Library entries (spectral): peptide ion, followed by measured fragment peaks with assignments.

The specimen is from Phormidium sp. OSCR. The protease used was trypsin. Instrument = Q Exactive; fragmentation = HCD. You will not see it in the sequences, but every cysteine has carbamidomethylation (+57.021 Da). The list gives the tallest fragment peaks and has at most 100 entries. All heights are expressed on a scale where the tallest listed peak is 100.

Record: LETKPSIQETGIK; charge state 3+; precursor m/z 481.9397
(101.071,7) <imm. Q>
(102.055,8) <imm. E>
(108.060,2)
(110.071,7)
(120.081,9)
(129.102,100) <y1-H2O>
(130.086,9) <y1-NH3>
(133.043,9)
(136.076,11)
(141.065,1)
(143.118,2)
(145.097,4)
(147.113,13) <y1>
(154.061,7)
(155.081,6)
(155.118,6)
(157.097,2)
(157.133,9)
(159.076,3)
(161.038,3)
(169.133,5)
(170.117,2)
(172.071,4)
(173.092,2)
(175.119,9)
(177.101,4)
(183.076,5)
(183.113,4)
(185.092,4)
(185.128,5)
(185.163,2)
(186.088,2)
(186.123,5)
(195.112,1)
(197.128,4)
(200.139,2)
(201.106,1)
(201.123,5) <y4-NH3++>
(204.134,2)
(212.139,6)
(214.118,2)
(215.139,42) <a2>
(226.081,5)
(229.099,9)
(229.118,2)
(230.149,14)
(240.133,2)
(243.133,16) <b2>
(244.162,2)
(246.127,54)
(260.196,2) <y2>
(266.124,7)
(274.121,5)
(283.102,6)
(309.119,4)
(317.217,4) <y3>
(323.172,4)
(336.130,9)
(341.182,1)
(354.140,11)
(373.141,2)
(388.254,2)
(389.148,1)
(405.207,1)
(418.267,9) <y4>
(425.231,7)
(448.223,4)
(465.172,5)
(473.228,2)
(486.771,11) <y9++>
(547.309,6) <y5>
(550.817,2) <y10++>
(571.276,2)
(575.314,20)
(592.316,1)
(601.338,2) <y11++>
(636.310,2)
(639.346,4)
(647.852,3)
(652.327,3)
(653.328,4)
(656.335,1)
(656.858,7) <y12-H2O++>
(658.337,8) <y6-NH3>
(672.329,2)
(675.364,11) <y6>
(690.340,35)
(691.353,8)
(733.406,1)
(752.405,2)
(778.363,4)
(788.447,4) <y7>
(790.438,3)
(803.423,6)
(826.433,2)
(849.437,2)
(875.478,7) <y8>
(954.522,2) <y9-H2O>
(955.502,5) <y9-NH3>
(972.534,44) <y9>
How sure: firm

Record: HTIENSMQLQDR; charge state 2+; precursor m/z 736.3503
(110.064,5)
(110.071,100) <imm. H>
(129.102,7)
(175.119,45) <y1>
(195.088,20)
(211.118,6) <a2>
(239.114,77) <b2>
(391.157,5)
(549.049,6)
(727.348,50) <p-H2O++>
(727.840,22) <p-NH3++>
(877.417,7) <y7>
(991.449,25)
(1120.502,33) <y9>
(1170.260,5)
(1233.596,44) <y10>
(1234.580,17)
(1334.620,20)
(1344.603,10)
How sure: firm

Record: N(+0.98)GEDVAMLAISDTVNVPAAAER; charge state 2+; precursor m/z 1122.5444
(175.118,26) <y1>
(197.127,8) <internal-VP>
(201.123,3) <internal-IS>
(215.138,3)
(217.080,3) <internal-DT>
(226.118,3)
(228.133,3)
(230.076,11)
(240.096,3)
(242.149,4)
(257.125,4)
(286.139,4) <internal-DVA>
(287.137,3) <y2-NH3>
(288.202,3)
(290.086,4)
(304.160,4) <y2>
(325.185,4)
(343.161,3) <internal-AAAE>
(371.119,3)
(373.207,4)
(375.197,11) <y3>
(375.235,10)
(397.169,3)
(399.113,10) <b4-H2O>
(417.124,12) <b4>
(424.217,3)
(426.196,14)
(441.245,8)
(442.275,8)
(444.208,9)
(446.271,11)
(498.179,3) <b5-H2O>
(516.194,12) <b5>
(522.261,4)
(539.283,16)
(541.220,7)
(554.335,3)
(557.292,7)
(569.216,12) <b6-H2O>
(587.228,19) <b6>
(614.324,100) <y6>
(646.385,11)
(667.335,3)
(685.347,7)
(713.396,13) <y7>
(718.263,21) <b7>
(774.442,9)
(788.313,3)
(795.398,3)
(800.405,4)
(803.361,8) <a8>
(813.336,5) <b8-H2O>
(827.435,24) <y8>
(831.353,19) <b8>
(874.393,3) <a9>
(884.381,10) <b9-H2O>
(900.446,4)
(902.387,32) <b9>
(903.511,14)
(926.508,12) <y9>
(1011.464,3)
(1015.472,14) <b10>
(1016.564,11)
(1025.518,3)
(1026.512,4)
(1027.555,24) <y10>
(1028.532,3)
(1102.527,3)
(1103.600,29)
(1113.548,3) <p-H2O++>
(1129.550,4)
(1142.578,25) <y11>
(1211.602,4) <y12-H2O>
(1216.688,17)
(1217.657,3)
(1228.604,3)
(1229.607,78) <y12>
(1297.670,12)
(1302.690,7)
(1342.693,48) <y13>
(1344.734,10)
(1394.687,4)
(1395.711,3) <y14-H2O>
(1413.728,62) <y14>
(1431.764,25)
(1438.751,4)
(1526.818,27) <y15>
(1530.721,3)
(1542.826,4)
(1544.720,3)
(1559.841,21)
(1624.841,3)
(1630.765,3) <b16>
(1631.778,4) <b16 isotope>
(1657.855,19) <y16>
(1679.791,3)
(1680.790,8)
(1687.880,18)
(1728.883,16) <y17>
(1800.981,4)
How sure: firm

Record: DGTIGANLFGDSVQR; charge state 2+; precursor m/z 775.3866
(110.071,8)
(115.086,7)
(120.081,36) <imm. F>
(122.081,10)
(127.087,6)
(129.103,18)
(129.288,5)
(130.049,8)
(136.076,39)
(141.102,36)
(143.118,12) <internal-IG-CO>
(147.076,8)
(147.112,8)
(148.060,9)
(155.081,8)
(158.092,3) <y1-NH3>
(159.091,11)
(169.133,8)
(171.112,9) <internal-IG>
(173.092,4)
(173.128,4)
(175.119,32) <y1>
(181.096,3)
(183.113,4)
(185.092,4)
(185.165,6)
(187.086,9)
(187.108,3) <internal-SV>
(187.144,7) <internal-TI-CO>
(197.128,10) <internal-TI-H2O>
(199.108,4)
(200.103,7)
(200.139,6) <internal-NL-CO>
(201.087,3)
(201.123,11)
(210.087,3)
(213.087,7)
(215.138,3) <internal-TI>
(226.118,6)
(228.098,17)
(228.134,8) <internal-NL>
(229.118,11)
(230.077,7)
(233.165,8) <internal-LF-CO>
(242.149,9) <internal-IGA>
(243.110,3) <internal-GAN>
(243.134,4)
(244.129,9)
(246.107,11) <a3>
(254.150,9)
(256.092,43) <b3-H2O>
(259.092,3)
(261.159,7) <internal-LF>
(271.139,4)
(272.178,17)
(274.103,56) <b3>
(286.152,7) <y2-NH3>
(288.203,3)
(300.169,16)
(303.178,12) <y2>
(323.170,3)
(341.182,13)
(356.192,11) <internal-IGAN>
(357.176,7)
(359.190,3)
(369.177,18) <b4-H2O>
(372.188,3)
(384.150,6)
(401.180,3)
(426.199,7) <b5-H2O>
(449.205,12)
(489.279,34) <y4>
(497.234,13) <b6-H2O>
(594.251,6)
(604.305,12) <y5>
(612.265,7) <b7-NH3>
(645.848,6)
(661.326,51) <y6>
(687.364,13)
(724.364,6) <b8-H2O>
(742.372,3) <b8>
(758.366,7)
(803.340,9)
(808.395,82) <y7>
(834.440,4)
(847.475,3)
(921.477,34) <y8>
(935.463,4)
(936.472,4)
(1007.488,3)
(1008.498,5)
(1018.493,3) <y9-NH3>
(1035.523,48) <y9>
(1106.557,28) <y10>
(1107.547,7)
(1119.551,4)
(1146.555,9) <y11-NH3>
(1163.580,100) <y11>
(1220.620,4)
(1276.674,12) <y12>
How sure: firm